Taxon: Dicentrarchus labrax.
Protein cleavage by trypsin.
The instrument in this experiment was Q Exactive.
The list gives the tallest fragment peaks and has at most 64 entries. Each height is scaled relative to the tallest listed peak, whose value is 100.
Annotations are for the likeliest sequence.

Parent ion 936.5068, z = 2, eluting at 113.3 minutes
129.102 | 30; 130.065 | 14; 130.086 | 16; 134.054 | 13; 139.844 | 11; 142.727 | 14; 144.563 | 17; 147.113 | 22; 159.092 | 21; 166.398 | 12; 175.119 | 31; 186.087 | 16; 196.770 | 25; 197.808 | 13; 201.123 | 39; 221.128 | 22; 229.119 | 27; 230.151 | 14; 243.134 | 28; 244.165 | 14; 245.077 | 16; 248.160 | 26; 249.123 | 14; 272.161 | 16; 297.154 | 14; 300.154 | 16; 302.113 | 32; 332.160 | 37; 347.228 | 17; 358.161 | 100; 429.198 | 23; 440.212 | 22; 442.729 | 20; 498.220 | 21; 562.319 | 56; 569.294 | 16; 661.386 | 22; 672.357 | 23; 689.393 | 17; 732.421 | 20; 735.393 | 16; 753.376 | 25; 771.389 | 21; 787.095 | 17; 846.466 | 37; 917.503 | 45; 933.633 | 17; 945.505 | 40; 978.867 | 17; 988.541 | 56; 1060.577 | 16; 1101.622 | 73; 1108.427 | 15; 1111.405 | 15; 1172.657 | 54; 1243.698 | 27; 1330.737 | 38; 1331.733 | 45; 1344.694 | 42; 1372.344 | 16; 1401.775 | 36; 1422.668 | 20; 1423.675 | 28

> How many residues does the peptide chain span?
Residue count: 19.

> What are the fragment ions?
mz,ion
129.102,y1-H2O
130.086,y1-NH3
147.113,y1
186.087,AN internal
201.123,VT internal
229.119,DI internal
230.151,y2-H2O
243.134,b2
245.077,ED internal
248.160,y2
272.161,IAS internal
300.154,DIA internal
347.228,y3
358.161,b3
429.198,EDIA internal
562.319,y5
661.386,y6
732.421,y7
753.376,b8-H2O
771.389,b8
846.466,y8
917.503,y9
988.541,y10
1101.622,y11
1172.657,y12
1243.698,y13
1330.737,y14
1331.733,y14+i
1401.775,y15

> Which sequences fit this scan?
LEDIASAALAANAVSQVTK
Assignment confidence: near certain, 99%

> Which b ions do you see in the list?
b2, b3 and b8.

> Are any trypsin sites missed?
There are none.

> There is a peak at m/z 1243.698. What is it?
At m/z 1243.698 the ion is y13, which denotes the last 13 residues (AALAANAVSQVTK), charge 1+.